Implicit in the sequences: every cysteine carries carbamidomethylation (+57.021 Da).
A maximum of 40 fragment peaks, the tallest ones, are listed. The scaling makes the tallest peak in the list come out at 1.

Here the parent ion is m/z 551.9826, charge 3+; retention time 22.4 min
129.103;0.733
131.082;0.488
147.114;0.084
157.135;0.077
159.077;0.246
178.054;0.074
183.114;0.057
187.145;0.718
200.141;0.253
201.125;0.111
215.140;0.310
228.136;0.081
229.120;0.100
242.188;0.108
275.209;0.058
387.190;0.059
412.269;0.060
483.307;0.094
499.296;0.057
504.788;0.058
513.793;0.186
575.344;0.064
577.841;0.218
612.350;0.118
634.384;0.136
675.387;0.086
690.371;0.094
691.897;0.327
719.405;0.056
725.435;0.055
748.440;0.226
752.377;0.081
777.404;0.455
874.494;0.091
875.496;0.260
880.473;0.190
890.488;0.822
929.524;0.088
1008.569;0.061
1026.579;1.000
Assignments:
* 147.114 = y1
* 275.209 = y2
* 412.269 = y3
* 483.307 = y4
* 612.350 = y5
* 725.435 = y6
* 1026.579 = y9
* 513.793 = y9^2
* 577.841 = y10^2
* 634.384 = y11^2
* 691.897 = y12^2
* 748.440 = y13^2
* 499.296 = y13^3
* 159.077 = b2
* 387.190 = b4
* 690.371 = b13^2
* 129.103 = y1-H2O
* 1008.569 = y9-H2O
* 504.788 = y9-H2O^2
* 131.082 = a2
* 201.125 = internal ID-CO
* 229.120 = internal ID
* 242.188 = internal IK
Candidate sequences: {"SAIDIKPGFIEAHKK": "99%"}
Mods: none; Elemental formula: C76H124N20O21; Error: +0.6 ppm; Cleavages seen: 11 of 14; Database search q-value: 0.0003

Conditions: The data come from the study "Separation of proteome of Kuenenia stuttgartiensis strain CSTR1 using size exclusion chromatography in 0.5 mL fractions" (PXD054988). organism=Candidatus Kuenenia stuttgartensis. Digestion enzyme: trypsin. Mass spectrometer Orbitrap Fusion, fragmentation HCD.